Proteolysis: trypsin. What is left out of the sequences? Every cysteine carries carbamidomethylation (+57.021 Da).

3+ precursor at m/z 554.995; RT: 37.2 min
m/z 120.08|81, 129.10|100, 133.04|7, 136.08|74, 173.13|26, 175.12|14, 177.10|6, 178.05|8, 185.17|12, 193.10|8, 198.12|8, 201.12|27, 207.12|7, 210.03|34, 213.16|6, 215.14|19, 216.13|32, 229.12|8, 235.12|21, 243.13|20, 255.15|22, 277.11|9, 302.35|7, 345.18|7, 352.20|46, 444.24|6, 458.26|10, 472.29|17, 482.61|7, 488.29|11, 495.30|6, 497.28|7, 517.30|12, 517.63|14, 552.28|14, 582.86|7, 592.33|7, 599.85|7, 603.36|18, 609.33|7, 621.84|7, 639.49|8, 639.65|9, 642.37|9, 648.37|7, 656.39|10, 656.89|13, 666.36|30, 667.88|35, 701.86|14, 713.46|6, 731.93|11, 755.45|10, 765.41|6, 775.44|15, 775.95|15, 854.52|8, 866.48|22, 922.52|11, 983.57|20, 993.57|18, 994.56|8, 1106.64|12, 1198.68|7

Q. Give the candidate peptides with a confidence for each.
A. ISKEVLAGRPLFPHV (99%)

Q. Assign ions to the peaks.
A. 255.15 [y2]; 352.20 [y3]; 922.52 [y8]; 993.57 [y9]; 497.28 [y9++]; 1106.64 [y10]; 603.36 [y11++]; 667.88 [y12++]; 731.93 [y13++]; 488.29 [y13+++]; 775.44 [y14++]; 517.30 [y14+++]; 201.12 [b2]; 458.26 [b4]; 582.86 [b11++]; 656.39 [b12++]; 173.13 [a2]; 345.18 [int. SKE]; 444.24 [int. SKEV]; 120.08 [F immonium]; 517.63 [y14+++ isotope]; 656.89 [b12++ isotope]